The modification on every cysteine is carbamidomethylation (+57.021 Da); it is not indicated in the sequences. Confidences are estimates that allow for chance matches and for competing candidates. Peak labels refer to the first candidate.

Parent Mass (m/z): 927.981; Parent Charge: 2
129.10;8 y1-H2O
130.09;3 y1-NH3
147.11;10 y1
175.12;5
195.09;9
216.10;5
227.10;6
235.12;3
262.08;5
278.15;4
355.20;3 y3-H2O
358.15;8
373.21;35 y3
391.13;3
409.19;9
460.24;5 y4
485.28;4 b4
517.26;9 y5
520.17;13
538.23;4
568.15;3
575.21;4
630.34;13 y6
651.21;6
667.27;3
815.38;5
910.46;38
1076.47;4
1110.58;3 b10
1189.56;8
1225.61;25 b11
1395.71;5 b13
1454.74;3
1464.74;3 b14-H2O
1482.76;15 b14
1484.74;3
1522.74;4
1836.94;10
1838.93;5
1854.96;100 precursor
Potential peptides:
1. LTNRPNATIEDIGSPEK	good
Modifications: none | Chemical formula: C78H131N23O29 | Share of listed intensity explained: 59% | Cleavages seen: 7 of 16 | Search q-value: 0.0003 | From protein: PsbP C-terminal domain-containing protein (LOC100845273, I1HSL2) | Taxon: Brachypodium distachyon | Observed mass: 1853.947 Da | Order taken from the database: L1-R4, P5-E10, P15-E16

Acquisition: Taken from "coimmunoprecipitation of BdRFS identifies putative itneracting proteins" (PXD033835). The sample was obtained from Brachypodium distachyon. Protein cleavage by trypsin. Acquisition was done on Q Exactive HF. Fragment peaks have been charge-reduced to 1+ wherever their charge could be determined.